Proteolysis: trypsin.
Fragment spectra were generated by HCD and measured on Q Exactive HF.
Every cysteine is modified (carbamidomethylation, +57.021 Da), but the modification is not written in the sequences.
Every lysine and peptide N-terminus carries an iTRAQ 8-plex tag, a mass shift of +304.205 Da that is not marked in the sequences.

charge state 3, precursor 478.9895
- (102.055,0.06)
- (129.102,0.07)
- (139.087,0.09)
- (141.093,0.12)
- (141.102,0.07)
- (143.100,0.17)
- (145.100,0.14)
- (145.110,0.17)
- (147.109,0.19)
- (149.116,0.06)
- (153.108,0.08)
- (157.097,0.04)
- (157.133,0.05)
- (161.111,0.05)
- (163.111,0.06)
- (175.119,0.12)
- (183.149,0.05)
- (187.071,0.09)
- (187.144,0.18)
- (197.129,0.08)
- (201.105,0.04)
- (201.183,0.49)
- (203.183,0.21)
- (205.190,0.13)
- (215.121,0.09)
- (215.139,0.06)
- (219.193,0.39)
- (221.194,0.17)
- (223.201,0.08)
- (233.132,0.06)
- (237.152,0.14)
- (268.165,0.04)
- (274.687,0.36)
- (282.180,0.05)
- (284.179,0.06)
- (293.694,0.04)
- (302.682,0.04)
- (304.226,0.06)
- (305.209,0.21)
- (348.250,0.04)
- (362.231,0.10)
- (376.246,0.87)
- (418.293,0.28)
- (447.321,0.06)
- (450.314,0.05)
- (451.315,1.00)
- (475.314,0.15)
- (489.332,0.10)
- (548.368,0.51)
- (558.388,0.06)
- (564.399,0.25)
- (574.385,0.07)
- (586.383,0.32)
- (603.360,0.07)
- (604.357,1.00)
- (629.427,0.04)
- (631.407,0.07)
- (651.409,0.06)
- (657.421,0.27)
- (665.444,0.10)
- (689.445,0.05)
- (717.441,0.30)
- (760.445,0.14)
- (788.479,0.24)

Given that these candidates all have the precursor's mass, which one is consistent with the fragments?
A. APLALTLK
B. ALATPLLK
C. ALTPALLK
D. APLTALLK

Selected: A, APLALTLK. Matches (b and y ions) = 6 for A, 4 for B, 4 for C and 4 for D.

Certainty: 0.90
Labelled peaks:
451.315,y1
376.246,b1
586.383,b3
657.421,b4
564.399,y2
305.209,intact tag
665.444,y3
558.388,a3
282.180,internal PLA
629.427,a4
348.250,a1